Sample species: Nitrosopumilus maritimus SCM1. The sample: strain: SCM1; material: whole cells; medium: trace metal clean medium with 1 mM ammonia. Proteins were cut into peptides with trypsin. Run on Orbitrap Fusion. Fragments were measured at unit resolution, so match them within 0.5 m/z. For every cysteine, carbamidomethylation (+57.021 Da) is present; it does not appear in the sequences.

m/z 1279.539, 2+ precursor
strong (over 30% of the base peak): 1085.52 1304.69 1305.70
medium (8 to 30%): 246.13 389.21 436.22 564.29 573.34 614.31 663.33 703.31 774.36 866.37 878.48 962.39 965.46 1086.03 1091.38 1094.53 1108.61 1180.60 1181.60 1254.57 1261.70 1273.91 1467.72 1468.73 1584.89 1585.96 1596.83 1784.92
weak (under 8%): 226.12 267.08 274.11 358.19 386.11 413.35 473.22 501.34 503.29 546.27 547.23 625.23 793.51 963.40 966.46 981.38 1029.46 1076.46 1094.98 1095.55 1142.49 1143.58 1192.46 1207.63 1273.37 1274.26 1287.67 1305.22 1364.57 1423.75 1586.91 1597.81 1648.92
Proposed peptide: CIDPQCGMEYPIESTNVQCEK
Assignment confidence: very strong
Alternative assignments: none
PTMs: only the fixed ones
Monoisotopic mass: 2557.0593 Da
Bonds covered: 14 of 20
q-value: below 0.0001
Precursor neutral mass: 2557.063 Da
Residues the ladder does not order: C1-I2, P4-Q5, G7-M8, T15-N16, C19-K21
Matched peaks: y11 (1304.69) | y18(2+) (1085.52) | y12 (1467.72) | y8 (965.46) | y12 iso1 (1468.73) | b10 (1254.57) | y4 (564.29) | b9 (1091.38) | b3 (389.21) | y9 (1094.53) | y13 (1596.83) | y5 (663.33) | b8 (962.39) | y3 (436.22) | y7 (878.48) | b6 (774.36) | y15 (1784.92) | a2 (246.13) | b5 (614.31) | y4-NH3 (547.23) | y4-H2O (546.27) | b2 (274.11) | b8 iso1 (963.40) | y10 (1207.63) | y11-NH3 (1287.67) | y13 iso1 (1597.81) | y8 iso1 (966.46)